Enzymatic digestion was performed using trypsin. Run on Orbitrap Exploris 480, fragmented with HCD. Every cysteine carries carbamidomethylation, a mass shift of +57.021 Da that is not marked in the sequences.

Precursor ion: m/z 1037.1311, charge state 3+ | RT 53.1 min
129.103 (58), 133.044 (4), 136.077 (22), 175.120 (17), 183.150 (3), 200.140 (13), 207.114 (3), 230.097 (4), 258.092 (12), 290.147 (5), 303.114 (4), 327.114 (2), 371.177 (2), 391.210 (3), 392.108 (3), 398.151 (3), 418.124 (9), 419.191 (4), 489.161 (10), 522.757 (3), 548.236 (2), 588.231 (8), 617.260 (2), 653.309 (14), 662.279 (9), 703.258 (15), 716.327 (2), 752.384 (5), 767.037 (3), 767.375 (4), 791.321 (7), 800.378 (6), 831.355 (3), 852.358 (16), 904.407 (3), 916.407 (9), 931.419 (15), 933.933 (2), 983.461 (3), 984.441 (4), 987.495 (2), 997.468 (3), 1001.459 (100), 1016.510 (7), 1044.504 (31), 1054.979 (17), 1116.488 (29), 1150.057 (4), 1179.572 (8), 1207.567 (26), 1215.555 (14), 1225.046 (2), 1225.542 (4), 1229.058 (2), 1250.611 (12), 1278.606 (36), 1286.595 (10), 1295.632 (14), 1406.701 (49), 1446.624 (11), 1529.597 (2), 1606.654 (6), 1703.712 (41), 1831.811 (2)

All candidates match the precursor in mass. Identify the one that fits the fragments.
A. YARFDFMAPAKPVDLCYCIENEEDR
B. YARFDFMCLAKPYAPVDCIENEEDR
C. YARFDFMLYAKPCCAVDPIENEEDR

C. The counts of b and y ions that match are 12 for A, 13 for B and 30 for C.

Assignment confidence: 0.99
Interpreted peaks:
- 133.044: immonium C(cam)
- 136.077: immonium Y
- 175.120: y1
- 200.140: int. AK
- 207.114: a2
- 230.097: int. PC-CO
- 258.092: int. PC
- 290.147: y2
- 391.210: b3
- 392.108: int. CCA
- 418.124: int. PCC
- 419.191: y3
- 489.161: int. PCCA
- 522.757: b8²⁺
- 548.236: y4
- 588.231: int. PCCAV
- 653.309: b5
- 662.279: y5
- 703.258: int. PCCAVD
- 752.384: b12²⁺
- 791.321: y6
- 800.378: b6
- 852.358: y14²⁺
- 904.407: y7
- 916.407: y15²⁺
- 931.419: b7
- 984.441: y8-NH3
- 997.468: b16²⁺
- 1001.459: y8
- 1016.510: a8
- 1044.504: b8
- 1054.979: b17²⁺
- 1116.488: y9
- 1179.572: a9
- 1207.567: b9
- 1215.555: y10
- 1229.058: y20²⁺
- 1250.611: a10
- 1278.606: b10
- 1286.595: y11
- 1406.701: b11
- 1446.624: y12
- 1606.654: y13
- 1703.712: y14
- 1831.811: y15